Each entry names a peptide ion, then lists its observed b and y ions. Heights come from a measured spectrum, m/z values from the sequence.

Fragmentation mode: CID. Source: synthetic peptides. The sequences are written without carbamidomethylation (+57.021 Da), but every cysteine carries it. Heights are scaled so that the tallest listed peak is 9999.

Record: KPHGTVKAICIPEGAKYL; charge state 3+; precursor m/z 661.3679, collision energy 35
210.621(100) <b4(2+)>
226.155(2099) <b2>
261.145(100) <b5(2+)>
295.165(1000) <y2>
340.684(200) <y6(2+)>
363.214(200) <b3>
374.727(100) <b7(2+)>
389.211(600) <y7(2+)>
410.245(200) <b8(2+)>
420.235(300) <b4>
423.260(400) <y3>
445.753(400) <y8(2+)>
466.787(800) <b9(2+)>
494.297(200) <y4>
521.283(200) <b5>
525.768(300) <y9(2+)>
546.803(700) <b10(2+)>
551.319(800) <y5>
582.310(900) <y10(2+)>
603.345(4899) <b11(2+)>
617.829(9999) <y11(2+)>
620.352(1000) <b6>
651.871(400) <b12(2+)>
681.876(300) <y12(2+)>
716.392(1300) <b13(2+)>
731.410(600) <y13(2+)>
744.903(500) <b14(2+)>
748.446(500) <b7>
777.414(4299) <y7>
780.422(3601) <b15(2+)>
781.934(1200) <y14(2+)>
810.445(1000) <y15(2+)>
819.484(600) <b8>
844.469(5898) <b16(2+)>
878.974(9901) <y16(2+)>
890.498(1000) <y8>
926.001(800) <b17(2+)>
927.501(3100) <y17(2+)>
932.568(300) <b9>
1050.529(600) <y9>
1092.598(300) <b10>
1205.682(400) <b11>

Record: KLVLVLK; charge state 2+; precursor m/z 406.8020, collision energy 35
147.113(937) <y1>
242.186(625) <b2>
260.197(937) <y2>
359.265(625) <y3>
472.349(1250) <y4>
553.407(937) <b5>
571.418(6249) <y5>
666.491(1875) <b6>
684.502(9999) <y6>

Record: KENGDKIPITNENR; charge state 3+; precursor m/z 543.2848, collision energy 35
175.119(400) <y1>
258.145(300) <b2>
272.622(300) <b5(2+)>
289.162(1700) <y2>
317.151(200) <y5(2+)>
372.188(200) <b3>
373.693(200) <y6(2+)>
393.211(1700) <b7(2+)>
418.204(400) <y3>
422.220(9999) <y7(2+)>
429.209(200) <b4>
441.738(700) <b8(2+)>
478.762(1400) <y8(2+)>
498.280(2300) <b9(2+)>
532.247(2300) <y4>
600.323(400) <y10(2+)>
605.825(300) <b11(2+)>
628.833(700) <y11(2+)>
633.295(7597) <y5>
670.346(1999) <b12(2+)>
672.331(2500) <b6>
685.855(3300) <y12(2+)>
727.368(400) <b13(2+)>
746.379(1600) <y6>
750.376(7797) <y13(2+)>
785.415(4699) <b7>
843.432(8100) <y7>
956.516(500) <y8>

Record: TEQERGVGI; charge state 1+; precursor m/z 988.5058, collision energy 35
359.156(400) <b3>
488.199(700) <b4>
501.314(4699) <y5>
630.357(500) <y6>
644.300(5497) <b5>
701.321(1200) <b6>
758.416(9999) <y7>
800.390(1300) <b7>
857.411(2500) <b8>
887.458(400) <y8>

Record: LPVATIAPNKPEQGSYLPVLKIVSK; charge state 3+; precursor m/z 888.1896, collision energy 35
310.213(263) <b3>
381.250(526) <b4>
442.302(789) <y8(2+)>
446.297(526) <y4>
482.297(526) <b5>
498.844(263) <y9(2+)>
551.835(789) <b11(2+)>
574.392(526) <y5>
580.376(526) <y10(2+)>
595.381(1053) <b6>
623.892(526) <y11(2+)>
652.403(526) <y12(2+)>
666.419(1842) <b7>
680.385(263) <b13(2+)>
687.476(789) <y6>
708.896(526) <b14(2+)>
716.432(526) <y13(2+)>
752.412(789) <b15(2+)>
763.471(526) <b8>
780.953(263) <y14(2+)>
786.545(526) <y7>
829.480(1578) <y15(2+)>
833.944(1053) <b16(2+)>
877.514(1053) <b9>
939.012(526) <b18(2+)>
950.549(789) <y17(2+)>
988.546(526) <b19(2+)>
996.682(1053) <y9>
999.075(9999) <y18(2+)>
1005.609(526) <b10>
1034.594(8944) <y19(2+)>
1045.088(526) <b20(2+)>
1091.136(3156) <y20(2+)>
1109.136(526) <b21(2+)>
1141.660(3684) <y21(2+)>
1159.745(789) <y10>
1165.678(1053) <b22(2+)>
1177.178(2106) <y22(2+)>
1215.212(1053) <b23(2+)>
1226.712(2368) <y23(2+)>
1231.704(526) <b12>
1246.777(789) <y11>
1258.728(526) <b24(2+)>
1303.798(789) <y12>
1657.952(526) <y15>

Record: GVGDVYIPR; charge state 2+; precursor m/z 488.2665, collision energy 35
157.097(1000) <b2>
175.119(500) <y1>
214.119(300) <b3>
272.172(5097) <y2>
324.197(200) <y5(2+)>
329.146(1899) <b4>
381.711(100) <y6(2+)>
385.256(3100) <y3>
410.222(7597) <y7(2+)>
428.214(6098) <b5>
459.756(300) <y8(2+)>
548.319(9999) <y4>
591.277(1400) <b6>
647.388(2600) <y5>
704.361(2800) <b7>
762.414(600) <y6>
801.414(200) <b8>
819.436(5200) <y7>

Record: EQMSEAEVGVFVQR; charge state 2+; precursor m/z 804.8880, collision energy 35
258.108(200) <b2>
303.178(700) <y2>
389.149(200) <b3>
402.246(1400) <y3>
549.314(8798) <y4>
605.224(300) <b5>
648.383(1899) <y5>
676.261(800) <b6>
705.404(9999) <y6>
740.367(300) <y13(2+)>
904.372(2500) <b8>
933.515(2700) <y8>
961.393(700) <b9>
1004.552(3100) <y9>
1060.462(2800) <b10>
1133.595(800) <y10>
1207.530(800) <b11>
1220.627(1200) <y11>
1306.598(600) <b12>
1351.667(900) <y12>
1434.657(300) <b13>

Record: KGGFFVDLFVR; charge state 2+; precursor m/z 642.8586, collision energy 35
186.124(100) <b2>
243.145(500) <b3>
274.187(200) <y2>
376.192(100) <b7(2+)>
390.214(1100) <b4>
421.256(1000) <y3>
506.269(100) <b9(2+)>
521.790(700) <y8(2+)>
534.340(9999) <y4>
537.282(1100) <b5>
636.350(1300) <b6>
649.367(3601) <y5>
748.435(4399) <y6>
751.377(6801) <b7>
864.461(700) <b8>
895.504(6098) <y7>
1011.530(1000) <b9>
1042.572(1400) <y8>
1099.594(2700) <y9>
1110.598(1300) <b10>
1156.615(9701) <y10>

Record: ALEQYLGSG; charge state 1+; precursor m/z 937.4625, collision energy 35
314.171(100) <b3>
442.230(300) <b4>
496.240(600) <y5>
605.293(3701) <b5>
624.299(600) <y6>
718.377(9999) <b6>
753.341(600) <y7>
775.398(4799) <b7>
862.430(9999) <b8>
866.425(100) <y8>

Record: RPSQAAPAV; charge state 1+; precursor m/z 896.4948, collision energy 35
254.161(1700) <b2>
286.176(1100) <y3>
341.193(900) <b3>
357.213(200) <y4>
469.252(1700) <b4>
540.289(3300) <b5>
556.309(300) <y6>
611.326(5800) <b6>
708.379(900) <b7>
740.394(1899) <y8>
779.416(9999) <b8>

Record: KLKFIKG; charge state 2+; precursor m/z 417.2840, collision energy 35
204.134(1100) <y2>
242.186(1000) <b2>
296.694(100) <y5(2+)>
317.218(400) <y3>
353.237(500) <y6(2+)>
370.281(800) <b3>
379.768(9999) <b6(2+)>
464.287(1200) <y4>
517.350(1100) <b4>
592.382(3200) <y5>
630.434(3701) <b5>
705.466(3899) <y6>

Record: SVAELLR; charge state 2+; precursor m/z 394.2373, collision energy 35
175.119(200) <y1>
187.108(3300) <b2>
258.145(400) <b3>
288.203(400) <y2>
301.187(300) <y5(2+)>
350.721(100) <y6(2+)>
387.187(500) <b4>
401.287(500) <y3>
500.271(300) <b5>
530.330(800) <y4>
601.367(9999) <y5>
613.356(200) <b6>